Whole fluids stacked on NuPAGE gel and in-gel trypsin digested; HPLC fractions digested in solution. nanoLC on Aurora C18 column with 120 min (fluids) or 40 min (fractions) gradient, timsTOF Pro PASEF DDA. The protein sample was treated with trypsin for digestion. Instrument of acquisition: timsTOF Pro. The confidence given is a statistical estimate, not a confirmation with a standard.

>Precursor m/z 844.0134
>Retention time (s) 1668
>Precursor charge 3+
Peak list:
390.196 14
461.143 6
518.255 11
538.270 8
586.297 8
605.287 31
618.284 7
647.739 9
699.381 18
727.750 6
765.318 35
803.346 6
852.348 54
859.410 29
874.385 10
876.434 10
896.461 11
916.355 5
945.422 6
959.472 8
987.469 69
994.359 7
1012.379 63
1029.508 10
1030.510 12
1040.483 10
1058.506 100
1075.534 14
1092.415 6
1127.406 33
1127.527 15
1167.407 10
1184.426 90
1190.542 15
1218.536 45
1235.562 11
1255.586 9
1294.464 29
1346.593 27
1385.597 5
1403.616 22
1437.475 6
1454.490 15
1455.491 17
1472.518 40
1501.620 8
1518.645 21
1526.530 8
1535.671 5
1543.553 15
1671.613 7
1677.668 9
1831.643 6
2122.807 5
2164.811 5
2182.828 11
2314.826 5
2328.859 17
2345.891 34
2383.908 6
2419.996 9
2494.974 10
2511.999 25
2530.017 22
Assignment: ALYTHLC(+57.02)QAC(+57.02)QGDC(+57.02)SC(+57.02)SQNEK
Probability: 99%
PTMs: carbamidomethylation on C7, carbamidomethylation on C10, carbamidomethylation on C14 and carbamidomethylation on C16; Formula: C99H156N32O38S4; Precursor error: +1.7 ppm; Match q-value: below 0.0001; Measured neutral mass: 2529.018 Da; Order not shown by the fragments: A1-L2, T4-H5, N19-E20
Peaks accounted for: 1058.506 = b9; 1184.426 = y10; 987.469 = b8; 1012.379 = y8; 852.348 = y7; 1218.536 = b10; 1472.518 = y12; 765.318 = y6; 2345.891 = y19; 1127.406 = y9; 605.287 = y5; 1294.464 = y11-H2O; 859.410 = b7; 1346.593 = b11; 1403.616 = b12; 2530.017 = precursor; 1518.645 = b13; 699.381 = b6; 2328.859 = y19-NH3; 1455.491 = y12-NH3; 1543.553 = y13; 1190.542 = a10; 390.196 = y3; 1030.510 = a9; 2182.828 = y18; 518.255 = y4; 1167.407 = y10-NH3; 647.739 = y11-H2O(2+); 1526.530 = y13-NH3; 1501.620 = b13-NH3; 586.297 = b5; 959.472 = a8; 1671.613 = y14; 461.143 = internal C(+57.02)QGD; 727.750 = y12-H2O(2+); 2383.908 = b20; 1831.643 = y15; 2122.807 = b18-H2O; 1385.597 = b12-H2O; 2164.811 = y18-H2O